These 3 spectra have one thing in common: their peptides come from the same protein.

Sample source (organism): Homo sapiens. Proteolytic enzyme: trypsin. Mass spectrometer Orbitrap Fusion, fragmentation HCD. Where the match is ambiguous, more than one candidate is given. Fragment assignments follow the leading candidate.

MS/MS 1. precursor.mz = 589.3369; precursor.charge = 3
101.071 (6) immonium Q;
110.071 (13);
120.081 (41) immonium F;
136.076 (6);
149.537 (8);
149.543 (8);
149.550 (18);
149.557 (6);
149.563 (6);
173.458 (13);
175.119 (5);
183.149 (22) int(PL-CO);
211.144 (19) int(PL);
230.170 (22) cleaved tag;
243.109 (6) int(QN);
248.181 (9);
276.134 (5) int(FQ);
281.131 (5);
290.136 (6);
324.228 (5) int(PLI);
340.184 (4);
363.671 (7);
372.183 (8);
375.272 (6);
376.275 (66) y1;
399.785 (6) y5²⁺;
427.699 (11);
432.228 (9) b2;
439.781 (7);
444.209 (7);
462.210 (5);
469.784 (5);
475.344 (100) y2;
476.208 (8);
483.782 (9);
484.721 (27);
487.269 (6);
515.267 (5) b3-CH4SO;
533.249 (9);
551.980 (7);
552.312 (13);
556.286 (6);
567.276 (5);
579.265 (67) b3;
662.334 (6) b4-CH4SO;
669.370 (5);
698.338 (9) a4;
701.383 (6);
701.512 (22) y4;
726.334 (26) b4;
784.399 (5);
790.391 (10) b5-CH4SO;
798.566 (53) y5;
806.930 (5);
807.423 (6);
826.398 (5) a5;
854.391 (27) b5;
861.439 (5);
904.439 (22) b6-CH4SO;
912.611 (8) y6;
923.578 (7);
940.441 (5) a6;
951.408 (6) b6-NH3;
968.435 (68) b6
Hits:
  [TMT6plex]-DSM[Oxidation]FQNPLIVK[TMT6plex] (prob. 99%)

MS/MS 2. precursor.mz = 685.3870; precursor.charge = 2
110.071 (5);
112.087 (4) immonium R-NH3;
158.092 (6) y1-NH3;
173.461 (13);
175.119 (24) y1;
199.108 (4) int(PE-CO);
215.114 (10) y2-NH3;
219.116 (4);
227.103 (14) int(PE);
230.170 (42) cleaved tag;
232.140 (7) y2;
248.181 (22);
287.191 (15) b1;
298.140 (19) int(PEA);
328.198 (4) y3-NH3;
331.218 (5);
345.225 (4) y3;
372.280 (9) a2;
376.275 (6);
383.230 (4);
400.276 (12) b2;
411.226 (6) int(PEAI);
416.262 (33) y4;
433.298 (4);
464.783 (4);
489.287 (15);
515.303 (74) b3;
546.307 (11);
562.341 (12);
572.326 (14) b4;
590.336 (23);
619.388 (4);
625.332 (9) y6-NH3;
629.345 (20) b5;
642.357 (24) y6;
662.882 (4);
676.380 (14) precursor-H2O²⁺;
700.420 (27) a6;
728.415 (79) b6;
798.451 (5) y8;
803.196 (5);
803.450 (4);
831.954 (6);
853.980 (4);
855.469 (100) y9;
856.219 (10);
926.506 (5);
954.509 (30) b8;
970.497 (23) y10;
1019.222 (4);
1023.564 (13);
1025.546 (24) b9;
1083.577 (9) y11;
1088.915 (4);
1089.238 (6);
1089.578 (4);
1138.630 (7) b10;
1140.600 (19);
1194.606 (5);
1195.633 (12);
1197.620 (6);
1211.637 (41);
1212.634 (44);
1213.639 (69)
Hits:
  [TMT6plex]-GLDGGVPEAIGR (prob. 99%)

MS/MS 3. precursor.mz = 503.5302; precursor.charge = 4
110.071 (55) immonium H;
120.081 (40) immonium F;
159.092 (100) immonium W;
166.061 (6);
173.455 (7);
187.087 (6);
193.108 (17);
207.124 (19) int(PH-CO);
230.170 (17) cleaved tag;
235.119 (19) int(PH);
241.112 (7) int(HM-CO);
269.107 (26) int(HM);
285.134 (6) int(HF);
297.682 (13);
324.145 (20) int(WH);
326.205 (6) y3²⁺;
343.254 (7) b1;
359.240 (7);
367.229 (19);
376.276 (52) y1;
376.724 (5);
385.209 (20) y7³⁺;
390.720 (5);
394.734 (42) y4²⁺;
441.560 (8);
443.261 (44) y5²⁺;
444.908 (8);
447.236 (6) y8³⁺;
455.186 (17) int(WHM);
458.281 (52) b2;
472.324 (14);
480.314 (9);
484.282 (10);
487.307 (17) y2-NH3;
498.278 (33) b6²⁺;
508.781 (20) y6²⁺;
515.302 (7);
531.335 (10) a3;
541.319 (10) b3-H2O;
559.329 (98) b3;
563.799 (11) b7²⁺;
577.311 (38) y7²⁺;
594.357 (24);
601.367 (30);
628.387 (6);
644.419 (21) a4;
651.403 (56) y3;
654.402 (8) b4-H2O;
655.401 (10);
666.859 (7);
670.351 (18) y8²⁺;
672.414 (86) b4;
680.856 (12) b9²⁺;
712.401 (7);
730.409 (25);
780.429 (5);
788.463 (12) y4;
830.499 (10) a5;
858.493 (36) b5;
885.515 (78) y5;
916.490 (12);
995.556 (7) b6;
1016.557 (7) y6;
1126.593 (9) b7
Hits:
  [TMT6plex]-LDTLWHMPHFQK[TMT6plex] (prob. 99%)
Likely co-fragmented peptide: [TMT6plex]-HINWEELLAR, 3+, precursor 503.95. Ions: y3 359.240, y4 472.324, b2 480.314, b3 594.357, y5 601.367, y6 730.409, y7 916.490

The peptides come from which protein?
Cilia- and flagella-associated protein 77 (CFAP77, Q6ZQR2).

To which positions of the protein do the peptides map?
DSMFQNPLIVK (55-65), GLDGGVPEAIGR (127-138), LDTLWHMPHFQK (269-280).

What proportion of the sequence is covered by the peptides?
Sequence coverage: 35/320 residues, 11%.